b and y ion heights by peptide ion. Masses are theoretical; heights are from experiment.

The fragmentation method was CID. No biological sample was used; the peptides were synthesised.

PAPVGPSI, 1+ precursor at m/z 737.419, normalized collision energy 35
316.187;3% "y3"
365.218;5% "b4"
373.208;8% "y4"
422.240;10% "b5"
472.277;1% "y5"
569.329;100% "y6"
606.325;4% "b7"
640.366;4% "y7"

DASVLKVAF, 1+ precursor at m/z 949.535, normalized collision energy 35
373.172;5% "b4"
464.287;7% "y4"
486.256;20% "b5"
577.371;6% "y5"
614.351;9% "b6"
676.439;1% "y6"
713.419;100% "b7"
763.471;2% "y7"
784.456;64% "b8"
834.508;9% "y8"

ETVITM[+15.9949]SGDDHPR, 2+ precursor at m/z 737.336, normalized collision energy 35
272.172;26% "y2"
330.166;18% "b3"
409.231;31% "y3"
443.250;8% "b4"
465.690;3% "y8(2+)"
516.214;44% "y9(2+)"
524.258;23% "y4"
544.298;5% "b5"
572.756;49% "y10(2+)"
622.290;36% "y11(2+)"
639.284;5% "y5"
672.814;10% "y12(2+)"
691.333;3% "b6"
696.306;100% "y6"
783.338;44% "y7"
930.373;33% "y8"
950.414;8% "b9"
1031.421;90% "y9"
1065.440;8% "b10"
1144.505;18% "y10"
1202.499;33% "b11"

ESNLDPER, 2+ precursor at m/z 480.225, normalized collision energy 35
175.119;3% "y1"
217.082;2% "b2"
304.162;2% "y2"
315.166;2% "y5(2+)"
331.125;4% "b3"
372.188;4% "y6(2+)"
401.214;97% "y3"
444.209;12% "b4"
516.241;100% "y4"
559.236;10% "b5"
629.325;8% "y5"
656.289;2% "b6"
743.368;6% "y6"
785.331;1% "b7"

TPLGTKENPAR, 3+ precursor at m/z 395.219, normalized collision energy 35
172.108;2% "y3(2+)"
175.119;1% "y1"
199.108;8% "b2"
312.192;6% "b3"
343.209;6% "y3"
357.698;2% "y6(2+)"
364.203;1% "b7(2+)"
369.213;2% "b4"
408.222;4% "y7(2+)"
421.224;1% "b8(2+)"
436.733;73% "y8(2+)"
457.252;3% "y4"
469.751;1% "b9(2+)"
470.261;1% "b5"
493.275;100% "y9(2+)"
541.801;11% "y10(2+)"
586.294;3% "y5"

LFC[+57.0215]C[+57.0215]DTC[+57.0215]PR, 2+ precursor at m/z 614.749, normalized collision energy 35
261.160;7% "b2"
272.172;14% "y2"
421.190;12% "b3"
432.202;10% "y3"
484.673;100% "y7(2+)"
533.250;12% "y4"
558.207;20% "y8(2+)"
581.221;5% "b4"
648.277;12% "y5"
696.248;6% "b5"
797.296;4% "b6"
808.308;27% "y6"
957.326;12% "b7"
968.338;43% "y7"

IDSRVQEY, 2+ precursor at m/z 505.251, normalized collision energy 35
182.081;42% "y1"
229.118;27% "b2"
311.124;19% "y2"
316.150;1% "b3"
350.193;3% "b6(2+)"
391.196;3% "y6(2+)"
414.714;63% "b7(2+)"
439.182;12% "y3"
448.709;1% "y7(2+)"
472.251;16% "b4"
538.251;5% "y4"
571.320;25% "b5"
694.352;3% "y5"
699.378;100% "b6"
781.384;57% "y6"
828.421;76% "b7"
896.411;18% "y7"